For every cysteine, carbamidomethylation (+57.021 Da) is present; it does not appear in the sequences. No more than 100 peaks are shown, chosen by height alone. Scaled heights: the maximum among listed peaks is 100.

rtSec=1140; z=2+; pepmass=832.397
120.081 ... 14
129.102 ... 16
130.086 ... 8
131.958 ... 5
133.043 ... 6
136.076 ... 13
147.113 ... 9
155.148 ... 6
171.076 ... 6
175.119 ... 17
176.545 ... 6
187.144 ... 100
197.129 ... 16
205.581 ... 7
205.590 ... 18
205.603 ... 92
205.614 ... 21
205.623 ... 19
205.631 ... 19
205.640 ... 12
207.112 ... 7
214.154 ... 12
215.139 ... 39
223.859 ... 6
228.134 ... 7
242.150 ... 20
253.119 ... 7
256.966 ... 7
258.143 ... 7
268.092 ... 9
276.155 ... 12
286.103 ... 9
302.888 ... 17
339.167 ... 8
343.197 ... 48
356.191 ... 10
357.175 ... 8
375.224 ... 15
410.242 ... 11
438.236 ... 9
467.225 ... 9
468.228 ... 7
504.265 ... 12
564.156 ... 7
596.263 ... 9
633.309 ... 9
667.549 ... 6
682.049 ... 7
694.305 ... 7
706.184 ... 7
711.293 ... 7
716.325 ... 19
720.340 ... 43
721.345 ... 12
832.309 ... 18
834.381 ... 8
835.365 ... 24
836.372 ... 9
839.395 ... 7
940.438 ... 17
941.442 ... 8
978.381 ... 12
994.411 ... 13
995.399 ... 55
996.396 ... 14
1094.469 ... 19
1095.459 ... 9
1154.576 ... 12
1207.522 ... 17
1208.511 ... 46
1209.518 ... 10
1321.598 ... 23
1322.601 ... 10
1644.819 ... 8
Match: TIQLNVCN[Deamidated]SEEVEK [firm]
Mods: deamidation on N8 | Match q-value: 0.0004 | From protein: D-beta-hydroxybutyrate dehydrogenase, mitochondrial (Bdh1, Q80XN0) | Location: 109-122 | Species: Mus musculus | Residues whose order the peaks leave open: T1-I2
Marked peaks:
y1-H2O 129.102
y1-NH3 130.086
imm C(cam) 133.043
y1 147.113
a2 187.144
b2-H2O 197.129
internal IQ-CO 214.154
b2 215.139
internal LN 228.134
internal IQ 242.150
y2-H2O 258.143
y2 276.155
b3 343.197
internal QLN 356.191
y3 375.224
y4 504.265
y5 633.309
y12-H2O++ 716.325
y6 720.340
y6 iso1 721.345
y7 835.365
y7 iso1 836.372
y8-NH3 978.381
y8 995.399
y8 iso1 996.396
y9 1094.469
y10 1208.511
y10 iso1 1209.518
y11 1321.598
y11 iso1 1322.601

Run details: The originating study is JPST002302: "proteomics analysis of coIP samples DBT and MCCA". Taxonomy: Mus musculus. Experimental condition: treatment: IgG control pull-down. Proteins were digested with trypsin. These are HCD spectra acquired on Q Exactive.